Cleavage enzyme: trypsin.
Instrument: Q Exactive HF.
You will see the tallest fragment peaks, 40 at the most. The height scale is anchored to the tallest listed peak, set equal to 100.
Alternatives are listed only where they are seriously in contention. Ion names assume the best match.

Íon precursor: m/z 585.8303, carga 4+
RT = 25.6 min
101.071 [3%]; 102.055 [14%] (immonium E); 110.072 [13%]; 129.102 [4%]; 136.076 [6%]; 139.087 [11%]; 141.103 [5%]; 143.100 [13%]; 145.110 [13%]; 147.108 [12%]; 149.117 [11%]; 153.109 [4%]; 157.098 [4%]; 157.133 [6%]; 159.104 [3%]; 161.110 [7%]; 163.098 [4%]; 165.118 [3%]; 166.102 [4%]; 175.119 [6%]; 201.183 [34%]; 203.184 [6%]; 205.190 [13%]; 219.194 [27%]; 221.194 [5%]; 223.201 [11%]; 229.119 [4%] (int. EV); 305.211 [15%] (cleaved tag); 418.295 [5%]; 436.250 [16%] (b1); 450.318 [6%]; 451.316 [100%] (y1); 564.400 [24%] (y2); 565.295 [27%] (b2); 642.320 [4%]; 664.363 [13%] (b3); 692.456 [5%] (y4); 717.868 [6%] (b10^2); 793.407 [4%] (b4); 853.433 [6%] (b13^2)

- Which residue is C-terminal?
  Residue: lysine (K).

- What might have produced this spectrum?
  [+304.2054]-MEVESSVRPDLTGALK[+304.2054] - very strong, 99%

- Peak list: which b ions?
  b1, b2, b3, b4, b10 and b13.

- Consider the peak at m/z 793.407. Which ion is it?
  You are looking at b4 at m/z 793.407, which corresponds to the first 4 residues (MEVE), charge 1+.